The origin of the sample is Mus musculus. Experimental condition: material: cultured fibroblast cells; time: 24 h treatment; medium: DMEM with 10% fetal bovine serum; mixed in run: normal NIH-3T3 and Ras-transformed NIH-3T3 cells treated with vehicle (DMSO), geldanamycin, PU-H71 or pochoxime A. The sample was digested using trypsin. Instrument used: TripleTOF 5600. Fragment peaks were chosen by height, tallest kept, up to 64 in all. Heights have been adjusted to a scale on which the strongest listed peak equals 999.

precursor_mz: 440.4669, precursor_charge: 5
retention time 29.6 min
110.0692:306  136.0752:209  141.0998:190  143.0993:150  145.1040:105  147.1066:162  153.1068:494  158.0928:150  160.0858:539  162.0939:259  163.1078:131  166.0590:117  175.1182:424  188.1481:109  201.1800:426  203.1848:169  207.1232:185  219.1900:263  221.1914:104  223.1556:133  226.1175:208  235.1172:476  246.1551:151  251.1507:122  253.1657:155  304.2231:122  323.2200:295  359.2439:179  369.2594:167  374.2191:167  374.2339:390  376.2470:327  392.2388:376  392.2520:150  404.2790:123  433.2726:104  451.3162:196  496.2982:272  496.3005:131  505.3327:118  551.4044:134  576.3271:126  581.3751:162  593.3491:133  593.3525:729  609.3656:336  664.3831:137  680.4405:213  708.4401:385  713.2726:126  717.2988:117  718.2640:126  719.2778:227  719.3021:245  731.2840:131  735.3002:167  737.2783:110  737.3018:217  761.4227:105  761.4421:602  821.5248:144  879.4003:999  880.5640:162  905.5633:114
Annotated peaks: imm. H 110.07 | y1-NH3 158.09 | y1 175.12 | y2 246.16 | y3 359.24 | internal VIR 369.26 | b1 392.24 | y4 496.30 | b2 505.33 | y5-NH3 576.33 | y5 593.35 | y6 664.38 | y7 761.44
Ranked matches:
#1 (+304.21)-SIVIRPLEPQPAPHLAR, probability 0.99
Calculated monoisotopic mass: 2197.3002 Da
Precursor mass error: -1.0 ppm
Intensity explained: 25%
Protein match: 116 kDa U5 small nuclear ribonucleoprotein component (Eftud2, O08810)
Location: 914-930
Organism: Mus musculus
Measured neutral mass: 2197.298 Da